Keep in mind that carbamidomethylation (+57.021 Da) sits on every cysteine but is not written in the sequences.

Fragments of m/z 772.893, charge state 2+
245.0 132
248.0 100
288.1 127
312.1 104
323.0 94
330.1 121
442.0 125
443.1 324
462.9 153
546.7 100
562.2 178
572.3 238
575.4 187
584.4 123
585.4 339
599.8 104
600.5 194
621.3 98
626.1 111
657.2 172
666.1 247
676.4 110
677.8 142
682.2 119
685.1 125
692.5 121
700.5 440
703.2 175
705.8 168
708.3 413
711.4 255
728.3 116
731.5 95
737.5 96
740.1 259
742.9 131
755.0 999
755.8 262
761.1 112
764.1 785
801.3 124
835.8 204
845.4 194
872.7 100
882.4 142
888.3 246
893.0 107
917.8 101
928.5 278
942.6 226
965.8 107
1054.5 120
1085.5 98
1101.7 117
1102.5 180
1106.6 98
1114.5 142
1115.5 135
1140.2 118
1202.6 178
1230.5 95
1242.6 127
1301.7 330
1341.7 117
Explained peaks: y5 = 572.3; y6 = 700.5; y8 = 942.6; y10 = 1114.5; y12(2+) = 666.1; b3 = 330.1; b8 = 845.4; b10 = 1102.5; b11 = 1230.5; b12 = 1301.7; b6-H2O = 585.4; b10-NH3 = 1085.5; a6 = 575.4; a11 = 1202.6; precursor-H2O(2+) = 764.1
Leading candidate: LTDTTAELQEQAPK, probability 99%
Formula: C65H109N17O26
Protein: Uncharacterized protein (KP509_34G055000, A0A8T2QK62)
Protein's organism: Ceratopteris richardii
Residues whose order the peaks leave open: L1-T2, T5-A6, E7-L8, P13-K14

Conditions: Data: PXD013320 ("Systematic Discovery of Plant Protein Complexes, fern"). The analysed material came from Ceratopteris richardii. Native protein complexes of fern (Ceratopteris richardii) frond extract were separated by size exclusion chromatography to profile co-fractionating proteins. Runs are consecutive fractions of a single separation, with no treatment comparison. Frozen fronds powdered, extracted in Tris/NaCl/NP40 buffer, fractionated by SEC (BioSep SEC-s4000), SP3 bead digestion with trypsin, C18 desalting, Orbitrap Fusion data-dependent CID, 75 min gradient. Sample details: run type: fraction series; material: frond extract; extract: native extract, size exclusion chromatography. The digestion used trypsin. Spectra were acquired on Orbitrap Fusion. Low-resolution MS/MS; allow 0.5 m/z on fragment masses.